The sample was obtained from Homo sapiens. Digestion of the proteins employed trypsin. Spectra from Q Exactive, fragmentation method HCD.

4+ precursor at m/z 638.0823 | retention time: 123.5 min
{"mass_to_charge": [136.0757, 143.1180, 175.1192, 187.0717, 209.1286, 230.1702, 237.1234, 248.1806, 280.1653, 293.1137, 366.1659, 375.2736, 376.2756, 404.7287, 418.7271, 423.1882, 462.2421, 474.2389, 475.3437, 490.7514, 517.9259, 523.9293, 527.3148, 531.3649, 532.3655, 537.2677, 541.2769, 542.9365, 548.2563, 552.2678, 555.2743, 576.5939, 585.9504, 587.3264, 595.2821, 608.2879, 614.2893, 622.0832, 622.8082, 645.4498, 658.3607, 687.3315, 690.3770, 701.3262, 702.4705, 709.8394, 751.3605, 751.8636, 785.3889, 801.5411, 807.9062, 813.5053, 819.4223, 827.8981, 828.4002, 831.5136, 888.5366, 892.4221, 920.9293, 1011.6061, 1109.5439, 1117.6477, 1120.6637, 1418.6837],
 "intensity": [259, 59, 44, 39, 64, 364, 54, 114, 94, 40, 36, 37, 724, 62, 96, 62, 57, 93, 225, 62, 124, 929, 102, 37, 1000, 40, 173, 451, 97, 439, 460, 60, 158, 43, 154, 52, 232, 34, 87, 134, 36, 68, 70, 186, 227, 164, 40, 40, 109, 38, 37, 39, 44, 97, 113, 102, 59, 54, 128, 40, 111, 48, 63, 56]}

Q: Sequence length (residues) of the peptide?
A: Peptide length = 19 residues.

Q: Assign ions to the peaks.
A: 376.2756 = y1, 475.3437 = y2, 532.3655 = y3, 645.4498 = y4, 702.4705 = y5, 831.5136 = y6, 888.5366 = y7, 418.7271 = b5++, 462.2421 = b6++, 490.7514 = b7++, 1109.5439 = b8, 555.2743 = b8++, 701.3262 = b10++, 813.5053 = y6-H2O, 527.3148 = b3-NH3, 690.3770 = b4-NH3, 819.4223 = b5-NH3, 622.0832 = p-CH4SO++++, 187.0717 = int. GE, 293.1137 = int. YE, 136.0757 = Imm-Y, 230.1702 = cleaved tag

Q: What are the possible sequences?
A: [TMT6plex]-RTGYESGEYEM[Oxidation]LGEGLGVK[TMT6plex], 99%

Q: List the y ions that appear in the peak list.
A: y1, y2, y3, y4, y5, y6 and y7.